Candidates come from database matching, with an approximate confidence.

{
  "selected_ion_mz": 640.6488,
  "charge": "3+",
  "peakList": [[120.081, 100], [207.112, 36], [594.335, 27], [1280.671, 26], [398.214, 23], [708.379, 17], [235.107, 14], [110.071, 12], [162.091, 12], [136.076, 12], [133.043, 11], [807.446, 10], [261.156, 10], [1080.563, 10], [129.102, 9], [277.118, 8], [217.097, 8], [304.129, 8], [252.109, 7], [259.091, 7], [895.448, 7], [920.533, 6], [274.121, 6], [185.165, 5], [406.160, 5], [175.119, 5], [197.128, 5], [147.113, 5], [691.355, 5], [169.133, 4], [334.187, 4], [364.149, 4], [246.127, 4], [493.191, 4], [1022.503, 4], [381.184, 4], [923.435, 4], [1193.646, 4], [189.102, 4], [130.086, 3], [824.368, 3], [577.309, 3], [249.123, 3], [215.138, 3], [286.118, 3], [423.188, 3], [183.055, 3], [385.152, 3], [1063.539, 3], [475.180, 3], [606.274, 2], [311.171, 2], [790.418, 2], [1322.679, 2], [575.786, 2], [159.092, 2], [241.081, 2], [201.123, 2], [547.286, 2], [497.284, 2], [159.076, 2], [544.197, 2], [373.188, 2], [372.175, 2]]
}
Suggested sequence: FSSFEELC[Carbamidomethyl]LVNPVHNK
How sure: 0.99
Calculated monoisotopic mass: 1918.9247 Da; Precursor error: -0.1 ppm; Intensity explained: 78%; Bond coverage: 12 of 15; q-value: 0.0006; Organism: Spodoptera frugiperda; Stretches of unproven order: F1-S2, S3-E5
Annotated peaks:
mz,ion
147.113,y1
261.156,y2
398.214,y3
497.284,y4
594.335,y5
708.379,y6
807.446,y7
920.533,y8
1080.563,y9
1193.646,y10
1322.679,y11
235.107,b2
129.102,y1-H2O
130.086,y1-NH3
381.184,y3-NH3
577.309,y5-NH3
691.355,y6-NH3
790.418,y7-NH3
1063.539,y9-NH3
217.097,b2-H2O
304.129,b3-H2O
207.112,a2
169.133,int(PV-CO)
197.128,int(PV)
241.081,int(EE-H2O)
246.127,int(LC[Carbamidomethyl]-CO)
249.123,int(FE-CO)
252.109,int(HN)
259.091,int(EE)
274.121,int(LC[Carbamidomethyl])
277.118,int(FE)
311.171,int(VNP)
334.187,int(PVH)
364.149,int(SFE)
372.175,int(EEL)
373.188,int(C[Carbamidomethyl]LV)
406.160,int(FEE)
493.191,int(SFEE)
110.071,Imm-H
120.081,Imm-F
133.043,Imm-C(cam)

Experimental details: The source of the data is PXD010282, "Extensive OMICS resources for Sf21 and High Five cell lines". The study covers Spodoptera frugiperda and Trichoplusia ni. The peptides result from digestion with trypsin. Charge deconvolution was applied to those fragments whose charge was readable.